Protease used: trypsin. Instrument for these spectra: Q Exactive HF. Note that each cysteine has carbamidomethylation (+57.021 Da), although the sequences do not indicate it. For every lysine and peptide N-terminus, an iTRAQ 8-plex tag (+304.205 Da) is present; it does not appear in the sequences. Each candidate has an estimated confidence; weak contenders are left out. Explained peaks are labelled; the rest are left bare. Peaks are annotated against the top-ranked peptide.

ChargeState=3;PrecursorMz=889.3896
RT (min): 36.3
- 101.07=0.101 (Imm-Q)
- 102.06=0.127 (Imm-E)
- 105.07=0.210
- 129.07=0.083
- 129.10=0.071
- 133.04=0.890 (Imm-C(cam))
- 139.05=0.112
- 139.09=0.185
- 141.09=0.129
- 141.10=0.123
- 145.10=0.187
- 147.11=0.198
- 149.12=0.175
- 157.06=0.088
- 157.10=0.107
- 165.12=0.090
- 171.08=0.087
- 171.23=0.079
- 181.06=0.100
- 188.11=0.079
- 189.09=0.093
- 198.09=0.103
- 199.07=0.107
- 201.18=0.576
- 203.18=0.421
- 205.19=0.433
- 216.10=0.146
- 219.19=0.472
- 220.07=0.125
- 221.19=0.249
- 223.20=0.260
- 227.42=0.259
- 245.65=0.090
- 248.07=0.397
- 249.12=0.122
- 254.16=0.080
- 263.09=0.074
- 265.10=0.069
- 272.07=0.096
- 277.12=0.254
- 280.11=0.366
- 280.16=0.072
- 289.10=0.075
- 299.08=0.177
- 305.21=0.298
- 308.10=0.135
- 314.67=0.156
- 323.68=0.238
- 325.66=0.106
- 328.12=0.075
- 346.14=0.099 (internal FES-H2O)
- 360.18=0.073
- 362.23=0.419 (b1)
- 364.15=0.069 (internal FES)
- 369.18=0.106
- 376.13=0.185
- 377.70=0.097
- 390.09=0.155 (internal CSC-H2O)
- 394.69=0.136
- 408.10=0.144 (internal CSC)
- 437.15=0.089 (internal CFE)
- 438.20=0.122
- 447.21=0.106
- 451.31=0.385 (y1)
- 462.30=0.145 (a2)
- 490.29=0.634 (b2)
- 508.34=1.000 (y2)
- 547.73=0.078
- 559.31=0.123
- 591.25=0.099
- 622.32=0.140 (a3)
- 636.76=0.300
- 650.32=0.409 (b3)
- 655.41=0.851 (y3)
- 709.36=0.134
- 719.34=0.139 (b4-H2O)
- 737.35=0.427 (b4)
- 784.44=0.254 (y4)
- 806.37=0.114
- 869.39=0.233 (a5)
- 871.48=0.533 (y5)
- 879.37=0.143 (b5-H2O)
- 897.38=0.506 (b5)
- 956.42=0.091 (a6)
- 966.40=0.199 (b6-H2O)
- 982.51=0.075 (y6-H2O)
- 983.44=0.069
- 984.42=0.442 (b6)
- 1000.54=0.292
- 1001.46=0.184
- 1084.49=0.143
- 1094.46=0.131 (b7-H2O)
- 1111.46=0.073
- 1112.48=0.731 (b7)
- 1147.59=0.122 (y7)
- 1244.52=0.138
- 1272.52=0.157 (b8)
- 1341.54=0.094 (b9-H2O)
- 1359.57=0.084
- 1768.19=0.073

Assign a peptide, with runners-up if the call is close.
1. GQCSCSQCSCFESEFGK (prob. 99%)

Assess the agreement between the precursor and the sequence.
The mass error is -0.8 ppm, as the calculated m/z is 889.3903.